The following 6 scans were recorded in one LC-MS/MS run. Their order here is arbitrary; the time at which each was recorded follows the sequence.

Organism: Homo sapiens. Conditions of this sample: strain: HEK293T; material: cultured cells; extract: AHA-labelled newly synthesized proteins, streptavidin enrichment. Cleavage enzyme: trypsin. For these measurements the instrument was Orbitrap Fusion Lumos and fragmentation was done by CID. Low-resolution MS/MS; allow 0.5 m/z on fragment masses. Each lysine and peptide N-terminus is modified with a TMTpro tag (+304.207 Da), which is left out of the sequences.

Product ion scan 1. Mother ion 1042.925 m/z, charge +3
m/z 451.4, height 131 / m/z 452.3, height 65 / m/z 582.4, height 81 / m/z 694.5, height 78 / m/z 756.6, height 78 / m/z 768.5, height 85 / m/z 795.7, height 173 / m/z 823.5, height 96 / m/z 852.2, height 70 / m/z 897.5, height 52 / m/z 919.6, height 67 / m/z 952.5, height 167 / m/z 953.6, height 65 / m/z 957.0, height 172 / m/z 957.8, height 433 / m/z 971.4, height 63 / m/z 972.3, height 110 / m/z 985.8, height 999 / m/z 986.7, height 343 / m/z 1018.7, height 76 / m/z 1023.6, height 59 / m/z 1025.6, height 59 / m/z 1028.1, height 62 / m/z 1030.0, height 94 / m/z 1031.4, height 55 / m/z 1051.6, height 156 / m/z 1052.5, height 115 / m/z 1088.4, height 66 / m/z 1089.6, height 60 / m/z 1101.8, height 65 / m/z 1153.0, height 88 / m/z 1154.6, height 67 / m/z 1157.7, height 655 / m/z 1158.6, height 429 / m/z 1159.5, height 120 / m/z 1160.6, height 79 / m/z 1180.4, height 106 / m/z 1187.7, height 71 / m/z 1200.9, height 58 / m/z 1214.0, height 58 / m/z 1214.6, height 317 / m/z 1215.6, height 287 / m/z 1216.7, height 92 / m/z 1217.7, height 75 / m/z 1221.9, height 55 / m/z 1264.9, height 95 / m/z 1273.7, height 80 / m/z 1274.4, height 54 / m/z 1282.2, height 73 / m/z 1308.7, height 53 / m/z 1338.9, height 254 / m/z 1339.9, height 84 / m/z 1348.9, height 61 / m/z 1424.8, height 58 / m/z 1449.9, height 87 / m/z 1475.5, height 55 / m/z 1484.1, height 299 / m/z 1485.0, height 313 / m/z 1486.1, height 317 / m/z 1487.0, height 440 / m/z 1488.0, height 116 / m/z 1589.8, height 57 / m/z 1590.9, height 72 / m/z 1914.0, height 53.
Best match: FLEEEVYPLLKPYESVMK (99%)
Peaks accounted for:
- y1, 451.4
- y2, 582.4
- y4, 768.5
- y5, 897.5
- y7, 1157.7
- y8, 1589.8
- y8^2, 795.7
- y9^2, 852.2
- y11^2, 957.0
- y13^2, 1088.4
- y14^2, 1153.0
- b1, 452.3
- b3, 694.5
- b4, 823.5
- b5, 952.5
- b6, 1051.6
- b7, 1214.6
- b9, 1424.8
- b11^2, 985.8
- b14^2, 1180.4
- b17^2, 1338.9
- a6, 1023.6
- y12-H2O^2 or y12-NH3^2, 1030.0
- b5 isotope, 953.6
- b6 isotope, 1052.5
- y7 isotope, 1158.6
- b7 isotope, 1215.6
Elution time: 140.6 minutes

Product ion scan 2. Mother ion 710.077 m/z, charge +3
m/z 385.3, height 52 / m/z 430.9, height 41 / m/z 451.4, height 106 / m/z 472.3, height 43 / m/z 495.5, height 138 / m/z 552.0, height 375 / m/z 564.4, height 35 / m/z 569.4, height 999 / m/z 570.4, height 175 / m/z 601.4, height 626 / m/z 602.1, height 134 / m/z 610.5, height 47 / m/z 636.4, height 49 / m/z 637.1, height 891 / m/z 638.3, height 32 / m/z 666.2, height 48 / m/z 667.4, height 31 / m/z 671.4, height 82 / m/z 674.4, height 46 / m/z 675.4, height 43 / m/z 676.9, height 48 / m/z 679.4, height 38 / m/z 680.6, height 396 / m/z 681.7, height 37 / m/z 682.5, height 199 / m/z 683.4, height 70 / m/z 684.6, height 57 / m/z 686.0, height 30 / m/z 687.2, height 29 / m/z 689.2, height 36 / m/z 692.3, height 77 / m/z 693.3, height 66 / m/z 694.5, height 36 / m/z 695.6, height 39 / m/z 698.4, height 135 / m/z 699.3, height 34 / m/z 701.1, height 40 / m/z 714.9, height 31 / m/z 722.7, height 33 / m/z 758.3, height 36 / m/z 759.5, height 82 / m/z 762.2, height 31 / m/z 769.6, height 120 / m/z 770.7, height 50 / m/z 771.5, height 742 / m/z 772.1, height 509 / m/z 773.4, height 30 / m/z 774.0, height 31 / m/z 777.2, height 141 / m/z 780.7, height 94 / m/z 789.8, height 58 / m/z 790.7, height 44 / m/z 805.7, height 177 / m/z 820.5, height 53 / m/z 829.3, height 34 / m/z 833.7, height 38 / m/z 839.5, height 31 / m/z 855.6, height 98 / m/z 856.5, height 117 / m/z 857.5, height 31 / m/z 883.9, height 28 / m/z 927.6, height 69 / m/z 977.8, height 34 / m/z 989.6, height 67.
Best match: LEEIAELVASSLPSPLR (99%)
Peaks accounted for:
- y3, 385.3
- y4, 472.3
- y5, 569.4
- y6, 682.5
- y7, 769.6
- y9, 927.6
- b6, 989.6
- b6^2, 495.5
- b7^2, 552.0
- b8^2, 601.4
- b9^2, 637.1
- b10^2, 680.6
- b12^2, 780.7
- b10-H2O^2, 671.4
- b4-H2O or b12-H2O^2, 771.5
- y6 isotope, 683.4
- y7 isotope, 770.7
Elution time: 166.4 minutes

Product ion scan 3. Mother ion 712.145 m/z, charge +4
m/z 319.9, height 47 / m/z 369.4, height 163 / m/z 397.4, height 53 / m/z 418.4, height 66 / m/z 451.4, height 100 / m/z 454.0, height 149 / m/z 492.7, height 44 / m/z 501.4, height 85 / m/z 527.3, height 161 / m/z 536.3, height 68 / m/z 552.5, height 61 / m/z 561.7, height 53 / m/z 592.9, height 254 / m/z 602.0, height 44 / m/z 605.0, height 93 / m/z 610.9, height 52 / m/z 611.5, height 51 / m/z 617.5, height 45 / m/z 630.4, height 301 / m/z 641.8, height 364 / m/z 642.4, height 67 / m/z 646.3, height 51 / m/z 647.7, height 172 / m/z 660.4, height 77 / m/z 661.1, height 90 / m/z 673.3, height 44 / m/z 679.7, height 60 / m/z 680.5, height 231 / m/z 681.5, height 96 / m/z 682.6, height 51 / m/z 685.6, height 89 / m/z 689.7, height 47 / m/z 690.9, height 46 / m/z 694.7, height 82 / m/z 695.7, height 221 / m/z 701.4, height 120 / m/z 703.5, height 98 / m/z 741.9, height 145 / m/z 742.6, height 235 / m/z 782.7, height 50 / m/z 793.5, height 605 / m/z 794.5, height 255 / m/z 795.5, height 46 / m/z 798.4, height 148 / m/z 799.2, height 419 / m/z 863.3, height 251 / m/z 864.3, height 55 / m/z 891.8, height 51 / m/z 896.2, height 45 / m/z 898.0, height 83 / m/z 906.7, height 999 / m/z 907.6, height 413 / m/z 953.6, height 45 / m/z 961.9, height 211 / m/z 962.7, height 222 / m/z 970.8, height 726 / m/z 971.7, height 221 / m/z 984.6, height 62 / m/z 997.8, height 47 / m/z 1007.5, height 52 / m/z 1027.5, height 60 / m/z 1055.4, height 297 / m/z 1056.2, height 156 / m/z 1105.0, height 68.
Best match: LFDLIQSELYVRPDDVHVNIR (99%)
Peaks accounted for:
- y4, 501.4
- y5^2, 319.9
- y6^2, 369.4
- y10^2, 610.9
- y11^2, 660.4
- y12^2, 741.9
- y13^2, 798.4
- y14^2, 863.3
- y15^3, 605.0
- y16^2, 970.8
- y16^3, 647.7
- b1, 418.4
- b3, 680.5
- b4, 793.5
- b5^2, 454.0
- b12^2, 891.8
- b14^2, 997.8
- b15^2, 1055.4
- y15^2 or b5, 906.7
- b3 isotope, 681.5
- b4 isotope, 794.5
Elution time: 132.5 minutes

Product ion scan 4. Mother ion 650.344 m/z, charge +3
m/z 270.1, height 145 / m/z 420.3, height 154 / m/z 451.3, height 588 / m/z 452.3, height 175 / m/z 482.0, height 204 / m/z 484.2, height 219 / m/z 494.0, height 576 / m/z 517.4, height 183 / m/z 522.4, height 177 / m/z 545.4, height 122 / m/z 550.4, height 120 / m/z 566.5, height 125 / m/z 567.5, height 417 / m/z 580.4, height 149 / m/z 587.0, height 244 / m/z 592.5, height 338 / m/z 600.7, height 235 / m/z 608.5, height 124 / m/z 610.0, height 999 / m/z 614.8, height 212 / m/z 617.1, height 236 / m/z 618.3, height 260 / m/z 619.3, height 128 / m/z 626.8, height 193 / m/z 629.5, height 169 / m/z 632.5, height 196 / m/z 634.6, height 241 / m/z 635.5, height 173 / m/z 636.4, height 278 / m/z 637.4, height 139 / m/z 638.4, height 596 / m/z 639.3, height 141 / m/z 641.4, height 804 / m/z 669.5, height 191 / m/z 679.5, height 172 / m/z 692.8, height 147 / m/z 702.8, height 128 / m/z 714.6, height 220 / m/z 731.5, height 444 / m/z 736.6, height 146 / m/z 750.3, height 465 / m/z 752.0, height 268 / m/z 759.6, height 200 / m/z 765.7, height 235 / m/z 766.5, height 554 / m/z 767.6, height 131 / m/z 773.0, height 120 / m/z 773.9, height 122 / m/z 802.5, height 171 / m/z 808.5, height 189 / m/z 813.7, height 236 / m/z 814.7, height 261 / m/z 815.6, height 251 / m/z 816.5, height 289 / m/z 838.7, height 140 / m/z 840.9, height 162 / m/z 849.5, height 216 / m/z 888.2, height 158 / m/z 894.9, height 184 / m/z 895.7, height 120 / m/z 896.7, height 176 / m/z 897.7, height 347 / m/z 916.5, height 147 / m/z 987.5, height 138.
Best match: WFQPVANAADAEAVR (99%)
Peaks accounted for:
- y5, 545.4
- y7, 731.5
- y8, 802.5
- y9, 916.5
- y10, 987.5
- y12^2, 592.5
- b2, 638.4
- b3, 766.5
- b8^2, 610.0
- b13^2, 838.7
- b14^2, 888.2
- b2 isotope, 639.3
- b3 isotope, 767.6
Elution time: 47.1 minutes

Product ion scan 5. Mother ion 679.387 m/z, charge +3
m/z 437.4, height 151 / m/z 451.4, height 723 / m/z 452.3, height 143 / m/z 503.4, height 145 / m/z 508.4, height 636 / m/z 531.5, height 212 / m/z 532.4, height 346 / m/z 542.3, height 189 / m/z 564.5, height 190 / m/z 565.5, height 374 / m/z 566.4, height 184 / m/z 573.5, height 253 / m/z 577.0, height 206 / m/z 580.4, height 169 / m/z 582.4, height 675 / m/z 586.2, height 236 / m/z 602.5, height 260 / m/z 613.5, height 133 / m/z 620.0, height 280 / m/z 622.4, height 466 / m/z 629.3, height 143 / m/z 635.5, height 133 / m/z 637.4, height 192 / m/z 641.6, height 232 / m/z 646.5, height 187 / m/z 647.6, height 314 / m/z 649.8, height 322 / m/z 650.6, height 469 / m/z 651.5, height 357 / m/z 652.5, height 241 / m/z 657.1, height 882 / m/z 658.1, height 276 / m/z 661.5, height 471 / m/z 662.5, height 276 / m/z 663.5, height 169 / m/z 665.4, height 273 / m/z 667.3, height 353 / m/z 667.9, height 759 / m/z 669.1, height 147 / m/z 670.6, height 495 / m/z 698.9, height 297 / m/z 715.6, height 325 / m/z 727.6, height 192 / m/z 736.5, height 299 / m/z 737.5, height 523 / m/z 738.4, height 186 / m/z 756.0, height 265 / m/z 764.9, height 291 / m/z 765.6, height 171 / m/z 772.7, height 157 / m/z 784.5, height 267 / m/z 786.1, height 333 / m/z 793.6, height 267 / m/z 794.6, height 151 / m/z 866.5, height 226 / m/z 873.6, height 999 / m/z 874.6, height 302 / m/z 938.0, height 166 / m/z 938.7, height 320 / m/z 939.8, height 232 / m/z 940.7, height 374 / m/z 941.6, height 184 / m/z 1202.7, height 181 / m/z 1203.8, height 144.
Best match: VVVLGTPAEEDGGGK (99%)
Peaks accounted for:
- y1, 451.4
- y2, 508.4
- y3, 565.5
- y4, 622.4
- y5, 737.5
- y6, 866.5
- y9^2, 582.4
- y11^2, 661.5
- b2, 503.4
- b3, 602.5
- b4, 715.6
- b5, 772.7
- b6, 873.6
- b9^2, 586.2
- b10^2, 650.6
- b12^2, 736.5
- b14^2, 793.6
- b9-H2O^2, 577.0
- b10-H2O^2, 641.6
- b12-H2O^2, 727.6
- b13-H2O^2, 756.0
- b14-H2O^2, 784.5
- y1 isotope, 452.3
- y3 isotope, 566.4
- y5 isotope, 738.4
- b6 isotope, 874.6
Elution time: 29.2 minutes

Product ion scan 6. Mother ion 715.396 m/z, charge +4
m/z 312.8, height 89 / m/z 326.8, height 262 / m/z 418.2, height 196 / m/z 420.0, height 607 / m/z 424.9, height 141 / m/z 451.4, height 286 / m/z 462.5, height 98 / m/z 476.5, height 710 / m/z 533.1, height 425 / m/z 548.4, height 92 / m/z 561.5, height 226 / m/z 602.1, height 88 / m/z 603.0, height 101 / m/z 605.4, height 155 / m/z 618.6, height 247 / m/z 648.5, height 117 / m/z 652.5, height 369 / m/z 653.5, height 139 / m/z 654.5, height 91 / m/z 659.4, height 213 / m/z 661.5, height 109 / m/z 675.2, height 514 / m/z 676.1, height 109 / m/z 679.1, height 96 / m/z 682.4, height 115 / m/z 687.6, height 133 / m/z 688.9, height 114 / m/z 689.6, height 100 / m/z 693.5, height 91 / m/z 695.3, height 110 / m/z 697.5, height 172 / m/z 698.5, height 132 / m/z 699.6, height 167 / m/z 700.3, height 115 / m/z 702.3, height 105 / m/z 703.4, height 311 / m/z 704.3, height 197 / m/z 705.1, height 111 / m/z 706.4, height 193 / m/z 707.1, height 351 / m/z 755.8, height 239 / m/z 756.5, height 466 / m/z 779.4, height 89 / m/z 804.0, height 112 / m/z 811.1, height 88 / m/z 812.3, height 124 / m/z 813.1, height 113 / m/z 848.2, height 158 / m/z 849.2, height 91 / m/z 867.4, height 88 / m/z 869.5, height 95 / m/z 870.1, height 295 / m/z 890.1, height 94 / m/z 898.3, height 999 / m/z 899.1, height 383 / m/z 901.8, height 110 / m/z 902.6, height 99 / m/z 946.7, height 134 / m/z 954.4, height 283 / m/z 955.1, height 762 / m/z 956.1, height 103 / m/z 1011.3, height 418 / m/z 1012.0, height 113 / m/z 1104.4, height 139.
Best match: LPHWLLGNLVSDFVDTFRPTAR (99%)
Peaks accounted for:
- y7^2, 424.9
- y12^2, 706.4
- y13^2, 755.8
- y14^2, 812.3
- y15^2, 869.5
- y16^2, 898.3
- y17^2, 954.4
- y18^2, 1011.3
- y19^2, 1104.4
- b1, 418.2
- b3, 652.5
- b3^2, 326.8
- b4^2, 420.0
- b5^2, 476.5
- b6^2, 533.1
- b7^2, 561.5
- b8^2, 618.6
- b9^2, 675.2
- b3 isotope, 653.5
Elution time: 160.2 minutes